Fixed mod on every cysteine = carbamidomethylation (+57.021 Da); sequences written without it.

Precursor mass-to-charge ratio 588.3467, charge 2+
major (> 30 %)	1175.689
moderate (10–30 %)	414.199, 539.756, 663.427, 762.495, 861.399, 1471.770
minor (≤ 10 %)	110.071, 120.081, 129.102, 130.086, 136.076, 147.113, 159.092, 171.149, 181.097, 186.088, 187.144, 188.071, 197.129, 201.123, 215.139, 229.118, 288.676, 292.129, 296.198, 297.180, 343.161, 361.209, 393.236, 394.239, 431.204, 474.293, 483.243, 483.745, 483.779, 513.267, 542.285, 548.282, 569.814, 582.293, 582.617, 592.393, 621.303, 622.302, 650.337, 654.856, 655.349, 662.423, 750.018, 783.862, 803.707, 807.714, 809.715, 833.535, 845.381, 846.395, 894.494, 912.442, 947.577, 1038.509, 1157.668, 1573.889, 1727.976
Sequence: DINAVAASLR(+10.01)K(+8.01)
Confidence in the match: very high
Modifications: a heavy SILAC label on R10 and a heavy SILAC label on K11 | Chemical formula: C37[13C]12H88N10[15N]6O16 | Monoisotopic mass: 1174.6789 Da | Error: -0.0 ppm | Matched intensity: 52% | Neutral mass: 1174.679 Da
Ions assigned: 592.393 -> y5, 663.427 -> y6, 762.495 -> y7, 833.535 -> y8, 947.577 -> y9, 474.293 -> y9^2, 229.118 -> b2, 343.161 -> b3, 414.199 -> b4, 513.267 -> b5, 201.123 -> a2, 1175.689 -> precursor

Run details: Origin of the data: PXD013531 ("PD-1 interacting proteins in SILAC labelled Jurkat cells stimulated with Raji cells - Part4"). Sample: Homo sapiens. Recorded for this sample: strain: Jurkat T cells with heavy-labelled Raji B cells; material: PD-1-OST affinity-purified complexes from cell lysate; extract: Strep-Tactin affinity purification. Enzyme used for proteolysis: trypsin. Source instrument: Orbitrap Fusion Lumos. The peak lists were processed by MaxQuant, which moves fragments of known charge to their 1+ m/z.